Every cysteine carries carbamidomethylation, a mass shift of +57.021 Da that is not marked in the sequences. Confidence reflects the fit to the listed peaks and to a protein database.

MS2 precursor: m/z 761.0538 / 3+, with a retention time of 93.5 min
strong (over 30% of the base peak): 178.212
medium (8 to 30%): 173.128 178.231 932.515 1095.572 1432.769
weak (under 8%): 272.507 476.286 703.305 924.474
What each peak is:
m/z 476.286: y3 +SK(gg)K
m/z 932.515: y7
m/z 1095.572: y8 +Y
m/z 703.305: b6
Likeliest peptide: NM(ox)AEQIIQEIYSQIQSK(gg)K - 0.60 or anything else - 0.40

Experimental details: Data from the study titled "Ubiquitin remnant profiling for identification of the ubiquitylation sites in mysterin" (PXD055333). The specimen is from Homo sapiens. The sample: strain: HEK293T; material: cells; extract: K-ε-GG ubiquitin remnant peptide enrichment. enzyme=trypsin. Fragmentation by HCD; spectra measured on Orbitrap Fusion Lumos.